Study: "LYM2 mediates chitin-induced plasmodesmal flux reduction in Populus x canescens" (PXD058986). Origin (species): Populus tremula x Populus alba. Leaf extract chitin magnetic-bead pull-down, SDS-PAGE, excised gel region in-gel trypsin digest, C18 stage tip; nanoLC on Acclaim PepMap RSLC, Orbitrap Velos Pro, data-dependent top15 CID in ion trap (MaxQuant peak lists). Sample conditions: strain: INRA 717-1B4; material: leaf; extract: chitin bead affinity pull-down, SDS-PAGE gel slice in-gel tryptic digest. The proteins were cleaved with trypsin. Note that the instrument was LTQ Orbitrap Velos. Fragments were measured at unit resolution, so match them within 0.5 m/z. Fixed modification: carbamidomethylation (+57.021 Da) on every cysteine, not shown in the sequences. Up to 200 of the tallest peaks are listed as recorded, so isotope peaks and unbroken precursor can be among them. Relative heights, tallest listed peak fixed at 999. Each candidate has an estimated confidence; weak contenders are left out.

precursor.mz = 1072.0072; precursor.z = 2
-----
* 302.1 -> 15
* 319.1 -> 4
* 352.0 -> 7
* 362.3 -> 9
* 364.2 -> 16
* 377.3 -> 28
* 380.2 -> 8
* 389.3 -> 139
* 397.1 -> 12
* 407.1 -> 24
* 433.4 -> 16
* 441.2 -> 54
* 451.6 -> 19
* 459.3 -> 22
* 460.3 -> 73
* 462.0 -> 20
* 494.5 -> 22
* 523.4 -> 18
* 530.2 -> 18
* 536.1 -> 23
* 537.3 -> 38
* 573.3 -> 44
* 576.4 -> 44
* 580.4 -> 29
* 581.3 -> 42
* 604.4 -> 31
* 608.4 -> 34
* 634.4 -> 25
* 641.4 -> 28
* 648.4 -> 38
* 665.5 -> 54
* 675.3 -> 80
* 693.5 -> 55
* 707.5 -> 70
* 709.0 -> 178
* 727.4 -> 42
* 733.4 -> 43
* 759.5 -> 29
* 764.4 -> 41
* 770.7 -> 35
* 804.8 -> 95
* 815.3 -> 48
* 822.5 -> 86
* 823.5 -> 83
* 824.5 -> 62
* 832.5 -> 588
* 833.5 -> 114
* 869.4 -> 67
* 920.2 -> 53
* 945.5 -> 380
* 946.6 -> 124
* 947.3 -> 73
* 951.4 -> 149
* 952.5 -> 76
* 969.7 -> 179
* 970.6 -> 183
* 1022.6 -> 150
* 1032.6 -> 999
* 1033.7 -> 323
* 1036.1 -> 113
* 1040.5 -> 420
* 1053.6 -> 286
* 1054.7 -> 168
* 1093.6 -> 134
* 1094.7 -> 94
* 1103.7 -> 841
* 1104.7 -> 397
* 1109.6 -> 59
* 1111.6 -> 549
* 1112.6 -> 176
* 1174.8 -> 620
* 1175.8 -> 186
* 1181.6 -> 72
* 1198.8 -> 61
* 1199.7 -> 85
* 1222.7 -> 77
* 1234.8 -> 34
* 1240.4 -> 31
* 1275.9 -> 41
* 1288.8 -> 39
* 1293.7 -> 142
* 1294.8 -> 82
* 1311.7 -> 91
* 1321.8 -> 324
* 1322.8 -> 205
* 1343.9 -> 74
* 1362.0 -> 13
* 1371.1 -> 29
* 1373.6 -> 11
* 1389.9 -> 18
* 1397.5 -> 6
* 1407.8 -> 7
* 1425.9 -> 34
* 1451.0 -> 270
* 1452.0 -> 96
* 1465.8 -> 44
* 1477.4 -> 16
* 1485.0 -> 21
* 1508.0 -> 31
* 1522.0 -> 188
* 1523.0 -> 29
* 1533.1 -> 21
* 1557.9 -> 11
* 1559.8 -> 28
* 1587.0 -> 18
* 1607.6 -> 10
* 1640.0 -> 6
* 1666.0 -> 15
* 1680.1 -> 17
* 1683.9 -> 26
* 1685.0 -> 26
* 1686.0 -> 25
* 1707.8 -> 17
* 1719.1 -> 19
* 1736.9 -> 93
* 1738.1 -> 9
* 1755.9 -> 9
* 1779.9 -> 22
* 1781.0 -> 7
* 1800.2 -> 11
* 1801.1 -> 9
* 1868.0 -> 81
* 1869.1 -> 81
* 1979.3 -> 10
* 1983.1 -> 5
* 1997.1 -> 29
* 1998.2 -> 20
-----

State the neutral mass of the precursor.
That works out to 2142.000 Da: (m/z − 1.00728) × 2.

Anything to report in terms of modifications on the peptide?
No modification to report.

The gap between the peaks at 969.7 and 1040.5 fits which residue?
The two peaks differ by 70.8; this matches alanine (A), residue mass 71.0.

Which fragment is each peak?
y3 +LEK = 389.3, y4 +A = 460.3, y7 +NEE = 832.5, y8 +I = 945.5, y9 +S = 1032.6, y10 +A = 1103.7, y11 +A = 1174.8, y12 +F = 1321.8, y14 +AE = 1522.0, b4 = 459.3, b6 +YA = 693.5, b7 +E = 822.5, b8 +F = 969.7, b9 +A = 1040.5, b10 +A = 1111.6, b12 +SI = 1311.7, b13 +N = 1425.9, b15 +EE = 1683.9, b17 +AL = 1868.0, b4-H2O = 441.2, b5-H2O = 604.4, b6-H2O = 675.3, b9-H2O = 1022.6, b10-H2O = 1093.6, b11-NH3 = 1181.6, b12-H2O = 1293.7, b13-H2O = 1407.8, b16-H2O = 1736.9, a6 = 665.5, y17^2+ or b8-H2O = 951.4, y7 isotope = 833.5, y8 isotope = 946.6, y9 isotope = 1033.7, b10-H2O isotope = 1094.7, y10 isotope = 1104.7, b10 isotope = 1112.6, y11 isotope = 1175.8, b12-H2O isotope = 1294.8, y12 isotope = 1322.8, y14 isotope = 1523.0, b17 isotope = 1869.1

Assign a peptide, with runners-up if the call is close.
EITDYAEFAASINEEALEK [99%]

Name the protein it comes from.
Uncharacterized protein (D5086_025804, A0ACC4B060), residues 341 to 359.

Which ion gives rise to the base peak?
m/z 1032.6 is identified as y9, representing the last 9 residues (SINEEALEK), charge 1+.

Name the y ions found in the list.
y3, y4, y7, y8, y9, y10, y11, y12 and y14.

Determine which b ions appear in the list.
b4, b6, b7, b8, b9, b10, b12, b13, b15 and b17.